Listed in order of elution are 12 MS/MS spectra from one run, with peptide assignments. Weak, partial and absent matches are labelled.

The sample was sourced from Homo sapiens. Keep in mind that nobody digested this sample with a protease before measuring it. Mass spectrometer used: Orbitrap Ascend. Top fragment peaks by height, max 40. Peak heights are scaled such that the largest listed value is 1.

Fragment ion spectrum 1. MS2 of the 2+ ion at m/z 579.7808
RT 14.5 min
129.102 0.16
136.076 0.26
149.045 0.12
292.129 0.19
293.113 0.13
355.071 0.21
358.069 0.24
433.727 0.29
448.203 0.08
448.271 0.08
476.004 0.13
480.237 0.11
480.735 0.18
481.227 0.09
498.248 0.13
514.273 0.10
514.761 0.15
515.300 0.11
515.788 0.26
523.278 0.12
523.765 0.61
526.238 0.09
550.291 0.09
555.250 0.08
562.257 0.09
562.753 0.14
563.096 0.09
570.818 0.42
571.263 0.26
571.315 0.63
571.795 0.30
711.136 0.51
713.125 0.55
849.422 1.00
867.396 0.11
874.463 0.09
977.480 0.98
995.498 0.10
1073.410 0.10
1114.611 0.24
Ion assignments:
y7	867.396
y8 +K	995.498
y8 2+	498.248
b3 +YKR	448.271
b7	849.422
b8 +Q	977.480
y2-H2O	292.129
y2-NH3	293.113
b8-H2O 2+	480.237
b8-NH3 2+	480.735
precursor-NH3 2+	571.263
imm Y	136.076
Leading candidate: YKRESGQQY, highly likely, 95%
Calculated mass: 1157.5465 Da
Bond coverage: 5 of 8
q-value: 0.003
From protein: Uncharacterized protein C1orf50 (C1orf50, Q9BV19)
Measured neutral mass: 1157.547 Da

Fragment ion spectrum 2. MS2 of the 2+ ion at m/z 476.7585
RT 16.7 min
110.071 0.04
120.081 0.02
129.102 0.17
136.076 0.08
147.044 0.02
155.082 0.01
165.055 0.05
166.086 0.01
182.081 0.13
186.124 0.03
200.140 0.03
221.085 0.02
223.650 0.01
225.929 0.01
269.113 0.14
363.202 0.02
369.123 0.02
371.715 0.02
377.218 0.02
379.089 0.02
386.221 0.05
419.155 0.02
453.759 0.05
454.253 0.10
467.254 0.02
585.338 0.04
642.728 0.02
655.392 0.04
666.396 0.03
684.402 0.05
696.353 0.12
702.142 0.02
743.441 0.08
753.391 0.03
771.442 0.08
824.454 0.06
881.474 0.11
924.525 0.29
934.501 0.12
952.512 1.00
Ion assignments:
y1 +Y	182.081
y2 +S	269.113
y6	696.353
y7 +K	824.454
y8 +G	881.474
b6	585.338
b7 +V	684.402
b8 +S	771.442
b8 2+	386.221
b7-H2O	666.396
b8-H2O 2+	377.218
a8	743.441
precursor	952.512
imm Y	136.076
Leading candidate: AGKAKEVSY, almost certain, 98%
Calculated mass: 951.5025 Da
Bond coverage: 6 of 8
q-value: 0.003
From protein: PAX-interacting protein 1 (PAXIP1, Q6ZW49)
Measured neutral mass: 951.502 Da

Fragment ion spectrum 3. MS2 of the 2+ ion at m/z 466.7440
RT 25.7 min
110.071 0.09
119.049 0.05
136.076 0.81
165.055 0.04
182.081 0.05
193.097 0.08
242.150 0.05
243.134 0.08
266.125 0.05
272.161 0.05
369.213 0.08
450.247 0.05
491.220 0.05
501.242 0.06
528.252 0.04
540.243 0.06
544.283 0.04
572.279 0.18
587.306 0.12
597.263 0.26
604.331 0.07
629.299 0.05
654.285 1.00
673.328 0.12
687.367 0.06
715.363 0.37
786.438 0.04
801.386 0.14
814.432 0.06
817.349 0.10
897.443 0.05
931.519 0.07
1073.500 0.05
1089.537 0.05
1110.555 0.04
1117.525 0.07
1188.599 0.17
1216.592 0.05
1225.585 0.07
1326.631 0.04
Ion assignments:
b4	501.242
b5 +A	572.279
b6 +T	673.328
b7 +Q	801.386
y2-H2O	242.150
y2-NH3	243.134
a5	544.283
Leading candidate: DRQTATQL, more likely than not, 80%; none of these, less likely, 20%
Measured neutral mass: 931.473 Da
Another precursor seems to contribute: GGYGGSRDY [z=2] - y1 182.081, y4 540.243, y5 597.263, y6 654.285, y7 817.349

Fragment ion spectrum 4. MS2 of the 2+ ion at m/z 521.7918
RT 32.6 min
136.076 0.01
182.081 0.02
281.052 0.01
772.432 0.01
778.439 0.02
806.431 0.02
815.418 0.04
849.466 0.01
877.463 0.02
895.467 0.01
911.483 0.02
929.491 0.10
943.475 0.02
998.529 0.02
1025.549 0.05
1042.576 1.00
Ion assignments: no ion series assigned
Leading candidate: no reliable match
Measured neutral mass: 1041.569 Da

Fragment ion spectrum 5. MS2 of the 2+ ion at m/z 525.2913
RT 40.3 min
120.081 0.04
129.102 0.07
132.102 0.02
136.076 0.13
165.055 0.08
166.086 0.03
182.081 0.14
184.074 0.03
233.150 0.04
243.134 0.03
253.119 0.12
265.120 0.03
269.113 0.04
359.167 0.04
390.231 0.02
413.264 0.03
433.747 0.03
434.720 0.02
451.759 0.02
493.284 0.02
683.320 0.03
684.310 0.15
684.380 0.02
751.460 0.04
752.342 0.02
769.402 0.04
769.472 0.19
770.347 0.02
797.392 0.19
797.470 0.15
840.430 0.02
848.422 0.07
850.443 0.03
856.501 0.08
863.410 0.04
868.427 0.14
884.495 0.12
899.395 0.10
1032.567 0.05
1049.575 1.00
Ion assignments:
y1 +F	166.086
y2 +S	253.119
b3 +RQK	413.264
b6 +PSS	684.380
b7 +I	797.470
b8 +S	884.495
b4-NH3	493.284
b7-H2O 2+	390.231
b8-H2O 2+	433.747
a7	769.472
a8	856.501
precursor	1049.575
imm F	120.081
Leading candidate: RQKPSSISF, more likely than not, 75%; none of these, less likely, 25%
Measured neutral mass: 1048.568 Da

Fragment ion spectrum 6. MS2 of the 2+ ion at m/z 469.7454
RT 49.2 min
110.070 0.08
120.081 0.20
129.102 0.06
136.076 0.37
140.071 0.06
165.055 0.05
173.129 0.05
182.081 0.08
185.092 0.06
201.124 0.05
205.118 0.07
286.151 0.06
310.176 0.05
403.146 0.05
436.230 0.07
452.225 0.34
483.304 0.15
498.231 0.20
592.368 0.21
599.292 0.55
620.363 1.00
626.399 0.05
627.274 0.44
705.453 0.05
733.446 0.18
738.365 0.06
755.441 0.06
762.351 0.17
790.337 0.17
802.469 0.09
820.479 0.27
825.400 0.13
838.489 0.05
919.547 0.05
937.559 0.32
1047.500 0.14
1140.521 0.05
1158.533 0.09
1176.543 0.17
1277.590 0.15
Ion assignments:
y1 +Y	182.081
y2 +K	310.176
y6	738.365
y7 +S	825.400
b2 +LS	201.124
a2	173.129
imm Y	136.076
Leading candidate: LSDEAIKY, more likely than not, 75%; ISEGEIKY, less likely, 5%; none of these, less likely, 20%
Measured neutral mass: 937.476 Da
Another precursor seems to contribute: NRIVHISV [z=2] - y2 205.118, b4 483.304, b5 620.363, b6 733.446, b7 820.479

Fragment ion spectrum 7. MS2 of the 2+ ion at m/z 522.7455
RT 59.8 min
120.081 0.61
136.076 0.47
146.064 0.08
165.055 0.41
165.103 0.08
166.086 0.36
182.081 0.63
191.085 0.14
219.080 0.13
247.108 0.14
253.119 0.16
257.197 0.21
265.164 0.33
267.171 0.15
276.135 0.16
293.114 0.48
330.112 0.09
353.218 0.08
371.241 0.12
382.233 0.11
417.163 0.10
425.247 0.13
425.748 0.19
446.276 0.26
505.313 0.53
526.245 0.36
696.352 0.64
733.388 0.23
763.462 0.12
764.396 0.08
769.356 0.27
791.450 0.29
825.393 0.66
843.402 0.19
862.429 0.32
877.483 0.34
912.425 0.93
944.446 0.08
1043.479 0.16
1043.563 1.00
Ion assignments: no ion series assigned
Leading candidate: not identified
Measured neutral mass: 1043.476 Da

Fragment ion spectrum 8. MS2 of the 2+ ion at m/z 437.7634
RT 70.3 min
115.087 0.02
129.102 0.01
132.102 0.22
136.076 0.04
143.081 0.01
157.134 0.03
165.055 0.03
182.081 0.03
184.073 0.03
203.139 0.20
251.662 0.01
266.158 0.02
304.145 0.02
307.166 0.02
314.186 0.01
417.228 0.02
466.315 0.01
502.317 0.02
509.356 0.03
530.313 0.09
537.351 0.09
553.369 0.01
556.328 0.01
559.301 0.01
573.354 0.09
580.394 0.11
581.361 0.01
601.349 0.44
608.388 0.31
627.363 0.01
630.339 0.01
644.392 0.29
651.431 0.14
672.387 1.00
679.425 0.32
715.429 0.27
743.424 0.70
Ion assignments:
y1 +L	132.102
y2 +A	203.139
b2 +M(+15.99)R	304.145
b3 +L	417.228
b4 +L	530.313
b5 +A	601.349
b6 +A	672.387
b7 +A	743.424
b4-CH4SO	466.315
b5-CH4SO	537.351
b6-CH4SO	608.388
b7-CH4SO	679.425
a4	502.317
a5	573.354
a6	644.392
a7	715.429
internal AA-CO	115.087
internal AA	143.081
Leading candidate: M(+15.99)RLLAAAL, highly likely, 95%
Calculated mass: 873.5106 Da
Bond coverage: 6 of 7
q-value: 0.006
From protein: C-X-C motif chemokine 14 (CXCL14, O95715)
Measured neutral mass: 873.512 Da

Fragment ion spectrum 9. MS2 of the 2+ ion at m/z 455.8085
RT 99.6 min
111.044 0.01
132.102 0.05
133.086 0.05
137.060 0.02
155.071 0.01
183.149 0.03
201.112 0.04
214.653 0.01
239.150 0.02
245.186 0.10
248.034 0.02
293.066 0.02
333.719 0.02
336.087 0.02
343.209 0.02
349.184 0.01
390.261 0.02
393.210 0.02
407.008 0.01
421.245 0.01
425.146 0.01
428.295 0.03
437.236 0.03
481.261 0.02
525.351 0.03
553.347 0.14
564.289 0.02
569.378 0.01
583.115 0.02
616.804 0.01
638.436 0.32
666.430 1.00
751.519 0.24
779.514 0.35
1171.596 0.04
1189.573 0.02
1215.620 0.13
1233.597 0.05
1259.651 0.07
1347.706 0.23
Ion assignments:
y1 +L	132.102
y2 +L	245.186
b3 +VRS	343.209
b5 +LP	553.347
b6 +L	666.430
b6 2+	333.719
b7 +L	779.514
b7 2+	390.261
b2-NH3	239.150
a5	525.351
a6	638.436
a7	751.519
Leading candidate: VRSLPLLL, more likely than not, 80%; none of these, less likely, 20%
Measured neutral mass: 909.602 Da

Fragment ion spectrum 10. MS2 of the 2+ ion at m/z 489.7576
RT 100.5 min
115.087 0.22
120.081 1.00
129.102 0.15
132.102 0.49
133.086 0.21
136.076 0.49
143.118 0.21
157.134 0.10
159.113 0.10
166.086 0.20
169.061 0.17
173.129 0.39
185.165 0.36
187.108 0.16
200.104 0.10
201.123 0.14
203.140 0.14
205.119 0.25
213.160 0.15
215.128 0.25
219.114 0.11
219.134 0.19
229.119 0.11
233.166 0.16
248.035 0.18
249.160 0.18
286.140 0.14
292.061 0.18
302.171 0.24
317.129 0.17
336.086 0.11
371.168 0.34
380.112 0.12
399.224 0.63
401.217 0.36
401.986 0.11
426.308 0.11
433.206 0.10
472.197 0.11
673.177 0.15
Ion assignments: no ion series assigned
Leading candidate: no confident match
Measured neutral mass: 977.501 Da

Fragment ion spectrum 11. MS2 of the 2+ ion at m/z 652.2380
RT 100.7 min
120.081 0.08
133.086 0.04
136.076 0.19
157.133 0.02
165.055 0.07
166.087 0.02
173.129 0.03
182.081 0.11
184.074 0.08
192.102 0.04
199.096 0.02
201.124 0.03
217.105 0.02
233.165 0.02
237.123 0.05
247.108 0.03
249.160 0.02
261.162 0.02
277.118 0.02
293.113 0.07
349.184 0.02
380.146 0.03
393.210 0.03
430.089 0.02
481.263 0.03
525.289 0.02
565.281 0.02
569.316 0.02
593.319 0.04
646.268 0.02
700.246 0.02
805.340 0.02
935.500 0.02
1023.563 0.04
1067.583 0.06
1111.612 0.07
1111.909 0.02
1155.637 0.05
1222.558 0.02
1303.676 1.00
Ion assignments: no ion series assigned
Leading candidate: unknown
Measured neutral mass: 1302.461 Da

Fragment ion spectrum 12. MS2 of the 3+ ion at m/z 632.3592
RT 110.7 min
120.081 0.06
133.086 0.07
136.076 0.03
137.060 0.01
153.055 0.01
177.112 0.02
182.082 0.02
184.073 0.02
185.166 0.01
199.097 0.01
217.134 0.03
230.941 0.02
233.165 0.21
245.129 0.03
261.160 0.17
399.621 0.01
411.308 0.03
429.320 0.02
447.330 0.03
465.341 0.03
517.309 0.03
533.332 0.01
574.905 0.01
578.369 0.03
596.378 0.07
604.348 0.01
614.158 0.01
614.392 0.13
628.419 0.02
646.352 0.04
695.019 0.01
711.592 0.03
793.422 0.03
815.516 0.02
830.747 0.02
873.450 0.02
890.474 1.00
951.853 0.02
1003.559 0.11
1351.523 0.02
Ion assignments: no ion series assigned
Leading candidate: unknown
Measured neutral mass: 1894.056 Da